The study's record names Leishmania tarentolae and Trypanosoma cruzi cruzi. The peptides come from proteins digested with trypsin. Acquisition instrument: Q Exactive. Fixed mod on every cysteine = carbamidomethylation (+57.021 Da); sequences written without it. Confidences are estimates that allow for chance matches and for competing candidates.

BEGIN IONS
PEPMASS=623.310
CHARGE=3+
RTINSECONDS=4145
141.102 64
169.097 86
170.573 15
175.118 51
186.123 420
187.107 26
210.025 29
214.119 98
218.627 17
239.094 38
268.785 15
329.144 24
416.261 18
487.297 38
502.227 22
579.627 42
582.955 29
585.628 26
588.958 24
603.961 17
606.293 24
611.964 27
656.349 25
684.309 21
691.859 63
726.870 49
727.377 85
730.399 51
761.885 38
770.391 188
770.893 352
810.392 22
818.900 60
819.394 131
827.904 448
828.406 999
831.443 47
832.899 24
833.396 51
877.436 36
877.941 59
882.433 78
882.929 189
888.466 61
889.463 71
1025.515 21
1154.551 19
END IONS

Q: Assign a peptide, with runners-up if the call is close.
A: NVDSAAREHGTGWAQLR (secure, 99%)

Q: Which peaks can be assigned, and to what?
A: 175.118 y1 +R; 416.261 y3 +QL; 487.297 y4 +A; 730.399 y6 +GW; 831.443 y7 +T; 888.466 y8 +G; 1025.515 y9 +H; 726.870 y13 2+; 770.391 y14 2+ +S; 827.904 y15 2+ +D; 877.436 y16 2+ +V; 214.119 b2 +NV; 329.144 b3 +D; 656.349 y5-NH3; 818.900 y15-H2O 2+; 819.394 y15-NH3 2+; 186.123 a2; 727.377 y13 2+ iso1; 877.941 y16 2+ iso1

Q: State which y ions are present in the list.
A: y1, y3, y4, y6, y7, y8, y9, y13, y14, y15 and y16.

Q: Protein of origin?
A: Uncharacterized protein (C3747_76g227, A0A2V2WP85, Trypanosoma cruzi), residues 65 to 81 (other genes whose proteins hold it: 1).